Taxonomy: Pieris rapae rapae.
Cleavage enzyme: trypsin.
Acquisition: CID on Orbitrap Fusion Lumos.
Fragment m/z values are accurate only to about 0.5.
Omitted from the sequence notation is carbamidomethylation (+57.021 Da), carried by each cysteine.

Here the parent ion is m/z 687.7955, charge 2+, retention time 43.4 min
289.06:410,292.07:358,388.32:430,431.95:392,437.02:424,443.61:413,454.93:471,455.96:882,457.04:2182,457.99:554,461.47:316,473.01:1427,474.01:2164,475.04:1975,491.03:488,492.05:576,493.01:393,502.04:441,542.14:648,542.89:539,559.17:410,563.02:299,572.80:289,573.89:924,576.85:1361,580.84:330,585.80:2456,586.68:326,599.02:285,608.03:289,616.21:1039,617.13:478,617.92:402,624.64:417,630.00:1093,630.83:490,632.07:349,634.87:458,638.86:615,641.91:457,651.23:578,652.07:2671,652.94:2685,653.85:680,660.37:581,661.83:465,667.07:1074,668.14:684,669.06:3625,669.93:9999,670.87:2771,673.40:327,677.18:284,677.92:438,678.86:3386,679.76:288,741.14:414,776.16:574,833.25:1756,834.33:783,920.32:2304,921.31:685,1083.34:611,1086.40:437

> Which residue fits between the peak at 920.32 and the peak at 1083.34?
The peaks are 163.02 apart, matching tyrosine (Y) with residue mass 163.06.

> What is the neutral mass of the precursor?
That works out to 1373.576 Da: (m/z − 1.00728) × 2.

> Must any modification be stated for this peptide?
No reportable modification.

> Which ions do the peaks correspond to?
289.06 = y2 | 292.07 = b3 | 388.32 = y3 | 437.02 = b4-H2O | 559.17 = y5 | 576.85 = y11-H2O++ | 585.80 = y11++ | 616.21 = y6 | 617.13 = y6 isotope | 678.86 = prec-H2O++ | 741.14 = b7-H2O | 776.16 = y7 | 833.25 = y8 | 834.33 = y8 isotope | 920.32 = y9 | 921.31 = y9 isotope | 1083.34 = y10 | 1086.40 = b11

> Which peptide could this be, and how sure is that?
#1 GFSYSGCGGNVNR (99%)

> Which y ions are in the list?
y2, y3, y5, y6, y7, y8, y9, y10 and y11.

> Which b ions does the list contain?
b3 and b11.